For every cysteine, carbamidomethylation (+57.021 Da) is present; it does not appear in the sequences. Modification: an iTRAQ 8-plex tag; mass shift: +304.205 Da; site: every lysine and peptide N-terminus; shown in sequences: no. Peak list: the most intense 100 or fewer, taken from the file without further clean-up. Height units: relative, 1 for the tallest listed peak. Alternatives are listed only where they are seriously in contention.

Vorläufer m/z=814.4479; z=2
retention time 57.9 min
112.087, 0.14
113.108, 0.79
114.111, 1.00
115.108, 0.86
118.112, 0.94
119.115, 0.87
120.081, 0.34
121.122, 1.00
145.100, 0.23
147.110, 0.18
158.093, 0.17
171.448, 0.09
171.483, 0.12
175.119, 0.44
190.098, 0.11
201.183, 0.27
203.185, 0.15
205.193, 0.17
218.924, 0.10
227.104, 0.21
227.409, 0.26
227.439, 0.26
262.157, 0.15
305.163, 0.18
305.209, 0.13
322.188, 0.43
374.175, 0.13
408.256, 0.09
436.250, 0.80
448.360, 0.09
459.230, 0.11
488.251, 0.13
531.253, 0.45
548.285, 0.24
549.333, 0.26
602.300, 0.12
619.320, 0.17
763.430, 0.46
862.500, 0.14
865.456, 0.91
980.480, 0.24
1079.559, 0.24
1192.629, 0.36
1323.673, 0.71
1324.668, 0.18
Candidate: MLVDVFAPEFR, 90%
PTMs: only the fixed ones | Molecular formula: C69[13C]7H118N17[15N]O19S | Calculated monoisotopic mass: 1626.8747 Da | Precursor mass error: +4.0 ppm | Intensity explained: 75% | Backbone bonds with an ion: 9 of 10 | Measured neutral mass: 1626.881 Da | Residues the ladder does not order: P8-E9
Annotation: 112.087 Imm-R-NH3, 113.108 reporter ion, 114.111 reporter ion, 115.108 reporter ion, 118.112 reporter ion, 119.115 reporter ion, 121.122 reporter ion, 158.093 y1-NH3, 175.119 y1, 227.104 internal-PE, 305.163 y2-NH3, 322.188 y2, 408.256 a1, 436.250 b1, 531.253 y4-NH3, 548.285 y4, 549.333 b2, 602.300 y5-NH3, 619.320 y5, 763.430 b4, 862.500 b5, 865.456 y7, 980.480 y8, 1079.559 y9, 1192.629 y10

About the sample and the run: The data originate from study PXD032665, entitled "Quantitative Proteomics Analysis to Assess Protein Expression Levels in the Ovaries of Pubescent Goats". The biological source of the sample is Capra hircus. Protease used: trypsin. Instrument of acquisition: Q Exactive HF.